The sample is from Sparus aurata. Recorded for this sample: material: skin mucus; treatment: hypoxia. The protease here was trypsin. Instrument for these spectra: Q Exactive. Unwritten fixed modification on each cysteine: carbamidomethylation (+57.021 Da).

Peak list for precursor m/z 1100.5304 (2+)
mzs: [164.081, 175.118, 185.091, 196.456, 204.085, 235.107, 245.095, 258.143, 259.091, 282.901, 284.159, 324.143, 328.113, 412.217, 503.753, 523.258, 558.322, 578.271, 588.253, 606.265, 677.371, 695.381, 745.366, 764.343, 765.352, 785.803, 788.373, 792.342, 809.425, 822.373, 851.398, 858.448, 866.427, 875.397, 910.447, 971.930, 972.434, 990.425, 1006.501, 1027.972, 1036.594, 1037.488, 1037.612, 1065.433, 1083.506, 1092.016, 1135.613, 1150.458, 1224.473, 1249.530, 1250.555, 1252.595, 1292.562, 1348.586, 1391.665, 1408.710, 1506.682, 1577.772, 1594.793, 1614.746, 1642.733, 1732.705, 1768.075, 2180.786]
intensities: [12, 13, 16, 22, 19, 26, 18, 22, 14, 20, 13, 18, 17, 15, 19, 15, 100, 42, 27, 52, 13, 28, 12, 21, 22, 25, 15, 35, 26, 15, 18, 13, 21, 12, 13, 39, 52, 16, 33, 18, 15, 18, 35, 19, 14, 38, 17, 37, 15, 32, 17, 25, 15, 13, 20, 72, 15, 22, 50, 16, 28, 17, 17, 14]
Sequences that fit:
1. AYFSHWGTDLNVNHPSVQK | 0.99
Elemental formula: C100H142N28O29
Monoisotopic mass: 2199.0498 Da
From protein: Hemoglobin subunit alpha-B-like (LOC115576217, A0A671UGD7)
Protein's organism: Sparus aurata
Observed mass: 2199.046 Da
Residues the ladder does not order: A1-Y2, F3-S4, G7-D9, L10-N11, P15-K19
Explained peaks:
m/z 558.322: y5
m/z 695.381: y6 +H
m/z 809.425: y7 +N
m/z 1135.613: y10 +LNV
m/z 1408.710: y13 +GTD
m/z 1594.793: y14 +W
m/z 866.427: y15^2+ +H
m/z 235.107: b2 +AY
m/z 606.265: b5 +FSH
m/z 792.342: b6 +W
m/z 1065.433: b9 +GTD
m/z 1292.562: b11 +LN
m/z 1642.733: b14 +VNH
m/z 258.143: y2-NH3
m/z 677.371: y6-H2O
m/z 1577.772: y14-NH3
m/z 588.253: b5-H2O
m/z 578.271: a5
m/z 764.343: a6
m/z 1614.746: a14
m/z 1092.016: parent-NH3^2+
m/z 185.091: int. PS
m/z 284.159: int. PSV
m/z 324.143: int. HW
m/z 412.217: int. PSVQ